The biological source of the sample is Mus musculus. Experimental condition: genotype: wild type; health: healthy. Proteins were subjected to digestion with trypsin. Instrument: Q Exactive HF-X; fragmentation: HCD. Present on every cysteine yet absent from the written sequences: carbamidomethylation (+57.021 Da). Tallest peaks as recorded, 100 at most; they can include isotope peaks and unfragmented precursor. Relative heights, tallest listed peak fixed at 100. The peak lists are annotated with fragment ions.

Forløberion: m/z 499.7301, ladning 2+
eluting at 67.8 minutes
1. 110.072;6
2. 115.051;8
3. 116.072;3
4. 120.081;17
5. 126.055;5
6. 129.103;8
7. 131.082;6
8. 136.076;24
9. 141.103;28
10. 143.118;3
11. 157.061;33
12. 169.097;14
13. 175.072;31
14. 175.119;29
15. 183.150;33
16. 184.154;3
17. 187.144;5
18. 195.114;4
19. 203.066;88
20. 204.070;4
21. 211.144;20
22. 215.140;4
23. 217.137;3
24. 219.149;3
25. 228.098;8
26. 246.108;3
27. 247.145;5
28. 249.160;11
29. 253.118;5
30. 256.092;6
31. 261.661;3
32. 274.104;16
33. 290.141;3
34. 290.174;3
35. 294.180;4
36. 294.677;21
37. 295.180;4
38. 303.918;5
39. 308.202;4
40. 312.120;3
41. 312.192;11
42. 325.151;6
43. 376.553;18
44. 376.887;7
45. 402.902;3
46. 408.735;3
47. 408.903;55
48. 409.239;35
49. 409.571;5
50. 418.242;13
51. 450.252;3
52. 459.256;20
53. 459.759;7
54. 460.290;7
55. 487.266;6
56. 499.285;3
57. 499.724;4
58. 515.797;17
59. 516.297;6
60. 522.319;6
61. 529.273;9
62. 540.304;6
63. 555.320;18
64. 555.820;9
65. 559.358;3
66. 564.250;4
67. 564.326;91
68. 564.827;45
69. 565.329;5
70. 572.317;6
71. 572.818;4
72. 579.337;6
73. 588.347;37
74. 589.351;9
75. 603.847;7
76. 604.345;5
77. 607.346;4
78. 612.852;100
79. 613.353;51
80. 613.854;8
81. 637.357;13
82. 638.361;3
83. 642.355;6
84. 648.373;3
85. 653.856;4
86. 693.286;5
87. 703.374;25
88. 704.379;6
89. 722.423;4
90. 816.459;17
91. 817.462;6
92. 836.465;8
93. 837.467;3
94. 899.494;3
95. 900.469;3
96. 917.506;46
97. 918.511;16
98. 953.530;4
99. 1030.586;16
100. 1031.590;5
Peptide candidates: none found
Observed mass: 997.446 Da